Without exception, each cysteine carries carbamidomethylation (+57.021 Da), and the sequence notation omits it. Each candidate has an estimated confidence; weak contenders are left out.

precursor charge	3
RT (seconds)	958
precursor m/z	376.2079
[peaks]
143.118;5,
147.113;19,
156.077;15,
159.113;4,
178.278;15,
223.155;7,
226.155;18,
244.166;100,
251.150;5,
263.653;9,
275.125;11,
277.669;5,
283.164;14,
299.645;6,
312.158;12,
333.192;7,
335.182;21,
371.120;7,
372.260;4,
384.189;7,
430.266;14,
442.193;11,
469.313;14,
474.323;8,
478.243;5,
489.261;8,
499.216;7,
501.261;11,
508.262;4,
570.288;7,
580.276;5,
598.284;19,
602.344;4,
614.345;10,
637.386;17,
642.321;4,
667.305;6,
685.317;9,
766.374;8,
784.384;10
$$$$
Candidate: (carb)-KPDVDITAPK (confidence 0.35)
Labelled peaks:
147.113 → y1+
244.166 → y2+
384.189 → b3+
598.284 → b5+
299.645 → b5++
226.155 → y2-H2O+
251.150 → b2-H2O+
580.276 → b5-H2O+
570.288 → a5+
312.158 → int. PDV

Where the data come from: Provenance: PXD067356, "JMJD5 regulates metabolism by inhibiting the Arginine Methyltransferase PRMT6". Species listed for the study: Homo sapiens and Mus musculus. The sample: genotype: JMJD5 catalytically dead mutant. Cleaved with trypsin. Instrument used: Orbitrap Fusion Lumos. Fragmentation used: HCD.